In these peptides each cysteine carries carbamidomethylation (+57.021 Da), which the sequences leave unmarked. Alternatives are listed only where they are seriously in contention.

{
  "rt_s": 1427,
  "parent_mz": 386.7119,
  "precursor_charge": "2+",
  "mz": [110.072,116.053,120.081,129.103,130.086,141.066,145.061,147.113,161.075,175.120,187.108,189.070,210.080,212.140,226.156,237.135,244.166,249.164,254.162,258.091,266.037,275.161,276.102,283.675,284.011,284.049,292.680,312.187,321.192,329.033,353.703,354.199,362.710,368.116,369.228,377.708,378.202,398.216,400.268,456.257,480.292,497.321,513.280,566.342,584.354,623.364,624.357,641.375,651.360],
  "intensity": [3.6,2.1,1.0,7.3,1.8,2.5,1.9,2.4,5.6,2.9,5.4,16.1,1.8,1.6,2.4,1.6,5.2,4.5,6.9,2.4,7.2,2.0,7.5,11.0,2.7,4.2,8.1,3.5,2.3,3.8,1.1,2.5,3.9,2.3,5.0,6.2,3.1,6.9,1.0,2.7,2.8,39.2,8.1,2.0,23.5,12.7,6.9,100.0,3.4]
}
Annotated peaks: 129.103 y1-H2O | 130.086 y1-NH3 | 145.061 int(GS) | 147.113 y1 | 161.075 a2 | 189.070 b2 | 226.156 y2-H2O | 244.166 y2 | 249.164 y4^2 | 254.162 int(PR) | 258.091 b3-H2O | 276.102 b3 | 283.675 y5-H2O^2 | 292.680 y5^2 | 312.187 y6-H2O^2 | 321.192 y6^2 | 377.708 parent-H2O^2 | 378.202 parent-NH3^2 | 398.216 int(GSPR) | 400.268 y3 | 480.292 y4-NH3 | 497.321 y4 | 566.342 y5-H2O | 584.354 y5 | 623.364 y6-H2O | 641.375 y6
Leading candidate: MGSPRPK - 0.99
Precursor error: +4.0 ppm; Bond coverage: 6 of 6; Protein: Beta-adducin (ADD2, P35612); Location: 453-459; Species: Homo sapiens; Observed mass: 771.409 Da; Order not fixed by the main ion series: none

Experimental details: Sample from Homo sapiens. Fragmentation = HCD.